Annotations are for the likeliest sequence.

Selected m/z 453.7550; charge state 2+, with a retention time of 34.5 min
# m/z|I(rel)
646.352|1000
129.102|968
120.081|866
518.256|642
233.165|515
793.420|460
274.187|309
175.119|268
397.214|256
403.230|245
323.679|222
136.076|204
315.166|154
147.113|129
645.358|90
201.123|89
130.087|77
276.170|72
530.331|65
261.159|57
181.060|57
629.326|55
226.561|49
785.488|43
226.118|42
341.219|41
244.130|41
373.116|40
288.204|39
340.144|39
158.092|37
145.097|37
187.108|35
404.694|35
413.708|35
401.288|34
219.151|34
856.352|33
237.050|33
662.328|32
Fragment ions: y1 at 175.119 | y2 at 274.187 | y3 at 403.230 | y4 at 518.256 | y5 at 646.352 | y5++ at 323.679 | y6 at 793.420 | y6++ at 397.214 | b2 at 261.159 | y1-NH3 at 158.092 | y5-NH3 at 629.326 | y5-NH3++ at 315.166 | b4-NH3++ at 244.130 | a2 at 233.165 | int FK at 276.170 | Imm-F at 120.081
First choice: LFKDEVR (confidence 99%)
PTMs: none | Elemental formula: C41H67N11O12 | Backbone bonds with an ion: 6 of 6 | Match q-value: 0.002 | Source protein: GMP synthase [glutamine-hydrolyzing] (guaA, H9UA61) | Protein's organism: Fervidobacterium pennivorans | Neutral mass: 905.495 Da | Stretches of unproven order: none

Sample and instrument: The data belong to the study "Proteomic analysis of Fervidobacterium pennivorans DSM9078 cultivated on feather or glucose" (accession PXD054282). Organism(s): Fervidobacterium pennivorans DSM 9078. Experimental condition: strain: DSM 9078; genome: CP003260. Protein digestion was performed with trypsin. Instrument used: Orbitrap Exploris 480.